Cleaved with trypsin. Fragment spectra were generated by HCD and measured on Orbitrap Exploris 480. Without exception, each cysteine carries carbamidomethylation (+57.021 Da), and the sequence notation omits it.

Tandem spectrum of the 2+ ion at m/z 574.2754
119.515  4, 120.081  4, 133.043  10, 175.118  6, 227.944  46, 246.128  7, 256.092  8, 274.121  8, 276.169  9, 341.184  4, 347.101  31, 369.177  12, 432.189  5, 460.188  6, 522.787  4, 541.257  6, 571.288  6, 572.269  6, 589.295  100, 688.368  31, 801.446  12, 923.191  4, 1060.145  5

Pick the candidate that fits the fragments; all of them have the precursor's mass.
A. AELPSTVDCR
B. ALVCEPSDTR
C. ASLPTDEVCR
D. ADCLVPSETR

Answer D: ADCLVPSETR. Matched b and y ions: 1 for A, 2 for B, 1 for C and 7 for D.

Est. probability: 99%
Marked peaks: 133.043 [immonium C(cam)], 175.118 [y1], 246.128 [CL-CO internal], 274.121 [CL internal], 276.169 [y2], 347.101 [b3], 432.189 [a4], 460.188 [b4], 571.288 [y5-H2O], 572.269 [y5-NH3], 589.295 [y5], 688.368 [y6], 801.446 [y7]